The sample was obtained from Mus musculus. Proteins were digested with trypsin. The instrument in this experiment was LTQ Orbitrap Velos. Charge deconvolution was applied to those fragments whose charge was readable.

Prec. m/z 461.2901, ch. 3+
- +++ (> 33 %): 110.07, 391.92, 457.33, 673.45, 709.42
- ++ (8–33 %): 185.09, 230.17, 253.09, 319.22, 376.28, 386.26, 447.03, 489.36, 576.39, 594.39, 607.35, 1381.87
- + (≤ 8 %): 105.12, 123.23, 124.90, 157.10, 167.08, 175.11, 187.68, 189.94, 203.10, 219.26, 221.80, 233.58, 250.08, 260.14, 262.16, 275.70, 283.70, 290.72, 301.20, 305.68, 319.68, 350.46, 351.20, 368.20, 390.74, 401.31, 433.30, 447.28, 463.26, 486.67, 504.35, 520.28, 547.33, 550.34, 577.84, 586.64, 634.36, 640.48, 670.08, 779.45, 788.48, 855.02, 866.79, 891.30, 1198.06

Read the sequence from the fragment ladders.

The precursor has m/z 461.2901 and charge 3+, which gives a neutral mass of 1380.848 Da.

The y-ion series, read from the C-terminus, with a start of 19.018 (water plus a proton):
y1 376.28: +357.26 = K(+229.16)
y2 489.36: +113.08 = L/I
y3 576.39: +87.03 = S
y4 673.45: +97.06 = P
y5 788.48: +115.03 = D
From the final y ion to the whole peptide (MH+): 593.38 = residues left unassigned

Starting from a proton (1.007), the b series reads from the N-terminus:
b2 457.33: +456.32 = a gap, perhaps K(+229.16) + V
b3 594.39: +137.06 = H
b4 709.42: +115.03 = D

So far the sequence reads <gap 456.32>HDPSLK[TMT6plex], with masses in place of the unread parts. Mass does not tell L from I, so L stands for either.

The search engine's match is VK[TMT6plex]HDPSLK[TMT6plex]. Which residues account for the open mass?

VK[TMT6plex] accounts for the 456.32 gap (calc. 456.326).
The peptide's calculated mass is 1380.849 Da.

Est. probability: 99%
Ions assigned: {"y4": 673.45, "b4": 709.42, "b2": 457.33, "imm(H)": 110.07, "y3": 576.39, "int. HD": 253.09, "y1": 376.28, "b3": 594.39, "whole tag": 230.17, "y2": 489.36, "parent": 1381.87, "int. PS": 185.09, "y5": 788.48, "int. PS-CO": 157.10, "y6(2+)": 463.26}